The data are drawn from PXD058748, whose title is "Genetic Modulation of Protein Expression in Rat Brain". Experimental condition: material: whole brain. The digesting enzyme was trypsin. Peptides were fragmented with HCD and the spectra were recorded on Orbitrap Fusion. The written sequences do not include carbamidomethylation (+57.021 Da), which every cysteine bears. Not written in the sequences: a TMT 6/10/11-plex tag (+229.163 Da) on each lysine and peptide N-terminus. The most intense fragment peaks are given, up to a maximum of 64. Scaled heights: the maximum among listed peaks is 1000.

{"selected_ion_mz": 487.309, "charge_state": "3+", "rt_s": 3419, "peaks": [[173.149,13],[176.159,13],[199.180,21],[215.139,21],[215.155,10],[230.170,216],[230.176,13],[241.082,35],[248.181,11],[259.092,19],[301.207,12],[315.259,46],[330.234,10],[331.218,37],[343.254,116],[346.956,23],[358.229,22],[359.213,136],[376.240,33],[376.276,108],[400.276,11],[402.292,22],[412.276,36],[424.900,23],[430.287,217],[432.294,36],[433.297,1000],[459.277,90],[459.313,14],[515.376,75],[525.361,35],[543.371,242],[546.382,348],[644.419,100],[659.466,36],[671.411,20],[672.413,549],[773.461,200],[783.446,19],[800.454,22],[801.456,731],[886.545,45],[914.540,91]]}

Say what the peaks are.
433.297 -> y2 | 801.456 -> b5 | 672.413 -> b4 | 546.382 -> y3 | 543.371 -> b3 | 430.287 -> b2 | 230.170 -> whole tag | 773.461 -> a5 | 343.254 -> b1 | 376.276 -> y1 | 644.419 -> a4 | 914.540 -> b6 | 459.277 -> y6²⁺ | 515.376 -> a3 | 315.259 -> a1 | 886.545 -> a6 | 412.276 -> b2-H2O | 659.466 -> y4 | 241.082 -> int EE-H2O | 525.361 -> b3-H2O | 402.292 -> a2 | 783.446 -> b5-H2O | 259.092 -> int EE | 330.234 -> y4²⁺

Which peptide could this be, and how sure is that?
#1 LSLEELLGK | 0.99

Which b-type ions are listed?
b1, b2, b3, b4, b5 and b6.

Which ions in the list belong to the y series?
y1, y2, y3, y4 and y6.

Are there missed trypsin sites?
Zero.

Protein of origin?
Inactive dipeptidyl peptidase 10 (Dpp10, Q6Q629), residues 69 to 77; the same sequence is also encoded elsewhere (other genes: 1).